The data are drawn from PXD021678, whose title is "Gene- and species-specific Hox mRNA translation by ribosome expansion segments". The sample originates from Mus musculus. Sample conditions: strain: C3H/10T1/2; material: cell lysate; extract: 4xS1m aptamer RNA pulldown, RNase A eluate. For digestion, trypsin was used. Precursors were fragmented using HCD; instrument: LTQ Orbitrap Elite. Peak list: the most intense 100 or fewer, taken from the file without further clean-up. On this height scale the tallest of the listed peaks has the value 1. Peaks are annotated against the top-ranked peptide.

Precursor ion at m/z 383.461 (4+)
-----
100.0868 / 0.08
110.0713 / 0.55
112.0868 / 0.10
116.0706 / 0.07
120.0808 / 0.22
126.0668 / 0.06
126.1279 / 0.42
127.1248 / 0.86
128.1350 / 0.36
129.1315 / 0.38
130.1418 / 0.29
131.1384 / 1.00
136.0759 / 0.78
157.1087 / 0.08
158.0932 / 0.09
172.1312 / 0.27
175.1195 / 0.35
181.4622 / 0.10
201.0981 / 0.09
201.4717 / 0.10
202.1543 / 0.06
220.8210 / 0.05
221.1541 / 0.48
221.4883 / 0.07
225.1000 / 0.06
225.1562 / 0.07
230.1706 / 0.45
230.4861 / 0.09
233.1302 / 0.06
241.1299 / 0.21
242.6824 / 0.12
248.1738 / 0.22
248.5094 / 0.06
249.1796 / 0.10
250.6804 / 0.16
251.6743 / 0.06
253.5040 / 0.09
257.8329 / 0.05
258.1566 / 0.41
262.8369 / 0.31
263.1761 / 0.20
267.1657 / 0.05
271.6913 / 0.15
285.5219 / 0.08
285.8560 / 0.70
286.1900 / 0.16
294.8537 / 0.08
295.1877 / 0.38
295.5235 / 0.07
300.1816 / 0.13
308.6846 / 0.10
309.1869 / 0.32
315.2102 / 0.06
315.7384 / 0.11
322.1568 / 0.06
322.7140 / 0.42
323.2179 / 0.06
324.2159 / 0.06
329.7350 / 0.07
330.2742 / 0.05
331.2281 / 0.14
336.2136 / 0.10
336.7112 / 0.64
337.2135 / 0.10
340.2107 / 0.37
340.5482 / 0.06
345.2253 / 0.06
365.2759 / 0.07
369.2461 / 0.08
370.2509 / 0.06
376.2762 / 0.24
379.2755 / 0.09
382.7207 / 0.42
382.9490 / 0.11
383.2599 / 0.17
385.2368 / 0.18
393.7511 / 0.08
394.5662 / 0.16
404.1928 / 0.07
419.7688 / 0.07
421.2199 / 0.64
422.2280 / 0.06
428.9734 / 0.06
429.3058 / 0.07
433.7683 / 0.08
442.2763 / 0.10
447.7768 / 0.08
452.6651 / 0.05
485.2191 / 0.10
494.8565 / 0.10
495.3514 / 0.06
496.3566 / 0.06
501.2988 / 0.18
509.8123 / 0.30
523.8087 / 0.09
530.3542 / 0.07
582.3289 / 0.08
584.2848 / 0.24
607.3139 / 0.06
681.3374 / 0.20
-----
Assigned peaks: 112.0868 (imm(R-NH3)), 120.0808 (imm(F)), 126.1279 (reporter ion), 127.1248 (reporter ion), 128.1350 (reporter ion), 129.1315 (reporter ion), 130.1418 (reporter ion), 131.1384 (reporter ion), 136.0759 (imm(Y)), 157.1087 (y1-H2O), 158.0932 (y1-NH3), 175.1195 (y1), 181.4622 (b2^3), 230.1706 (cleaved tag), 230.4861 (b3^3), 258.1566 (y2-CH4SO), 262.8369 (b4^3), 263.1761 (b2-NH3^2), 271.6913 (b2^2), 295.1877 (b5^3), 295.5235 (b5^3+i), 322.1568 (y2), 336.7112 (b3-NH3^2), 337.2135 (b3-NH3^2+i), 345.2253 (b3^2), 385.2368 (b4-NH3^2), 393.7511 (b4^2), 421.2199 (y3-CH4SO), 433.7683 (b5-NH3^2), 442.2763 (b5^2), 485.2191 (y3), 523.8087 (b6^2), 584.2848 (y4-CH4SO), 681.3374 (y5-CH4SO)
Plausible peptides:
* (+229.16)-RRFPPYYM(+15.99)R, 0.99
Elemental formula: C68[13C]4H108N19[15N]O15S | Calculated mass: 1529.8128 Da | Species: Mus musculus | Order taken from the database: R1-R2